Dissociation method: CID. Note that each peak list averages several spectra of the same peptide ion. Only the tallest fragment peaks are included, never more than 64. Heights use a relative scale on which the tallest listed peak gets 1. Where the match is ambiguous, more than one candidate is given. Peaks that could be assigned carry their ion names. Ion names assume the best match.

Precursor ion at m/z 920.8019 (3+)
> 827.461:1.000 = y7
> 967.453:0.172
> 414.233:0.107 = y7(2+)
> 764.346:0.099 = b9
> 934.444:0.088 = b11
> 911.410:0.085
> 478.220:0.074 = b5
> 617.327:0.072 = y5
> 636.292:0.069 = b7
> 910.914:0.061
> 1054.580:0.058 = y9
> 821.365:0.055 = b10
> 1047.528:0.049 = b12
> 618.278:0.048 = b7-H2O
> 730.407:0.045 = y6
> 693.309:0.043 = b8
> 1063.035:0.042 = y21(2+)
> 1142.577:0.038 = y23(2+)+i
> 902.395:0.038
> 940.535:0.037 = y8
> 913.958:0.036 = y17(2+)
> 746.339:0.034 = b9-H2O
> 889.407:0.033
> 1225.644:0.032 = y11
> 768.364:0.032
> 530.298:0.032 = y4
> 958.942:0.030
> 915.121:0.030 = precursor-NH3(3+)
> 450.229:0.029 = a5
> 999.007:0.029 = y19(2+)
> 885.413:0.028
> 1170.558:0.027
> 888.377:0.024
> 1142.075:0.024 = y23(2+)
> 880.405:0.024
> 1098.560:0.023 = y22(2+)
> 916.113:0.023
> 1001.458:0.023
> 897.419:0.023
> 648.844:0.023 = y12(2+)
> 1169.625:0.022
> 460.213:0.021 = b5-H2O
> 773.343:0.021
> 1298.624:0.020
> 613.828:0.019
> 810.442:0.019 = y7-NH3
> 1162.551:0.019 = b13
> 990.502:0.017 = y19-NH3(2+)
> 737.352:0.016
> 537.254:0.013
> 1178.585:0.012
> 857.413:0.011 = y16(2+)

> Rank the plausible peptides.
GVSYASAGAGILDSTNAGNNIPLSQQVR
Posterior probability: 99%

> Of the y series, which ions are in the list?
y4, y5, y6, y7, y8, y9, y11, y12, y16, y17, y19, y21, y22 and y23.

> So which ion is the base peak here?
The identity of the m/z 827.461 peak is y7: the last 7 residues (PLSQQVR), charge 1+.